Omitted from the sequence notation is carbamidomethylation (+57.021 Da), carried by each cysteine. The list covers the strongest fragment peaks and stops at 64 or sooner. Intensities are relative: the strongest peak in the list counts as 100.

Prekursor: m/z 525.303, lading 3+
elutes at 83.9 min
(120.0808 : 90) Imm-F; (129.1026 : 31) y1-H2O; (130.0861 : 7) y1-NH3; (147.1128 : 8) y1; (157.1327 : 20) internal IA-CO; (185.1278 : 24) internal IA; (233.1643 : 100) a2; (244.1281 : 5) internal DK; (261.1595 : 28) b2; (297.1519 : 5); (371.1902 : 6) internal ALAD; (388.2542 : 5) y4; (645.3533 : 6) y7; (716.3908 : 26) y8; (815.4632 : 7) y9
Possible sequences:
- FIALADKVADAAAAVK	very likely, 90%
Elemental formula: C72H120N18O21 | Monoisotopic mass: 1572.8875 Da | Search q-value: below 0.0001 | Protein: Translation elongation factor Ts (tsf, A0ACD4B1G6) | Residues: 89-104

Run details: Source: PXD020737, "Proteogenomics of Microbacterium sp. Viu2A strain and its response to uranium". Biological source: Microbacterium sp. Sample conditions: strain: Viu2A. The digestion used trypsin. The mass spectrometer was Q Exactive HF.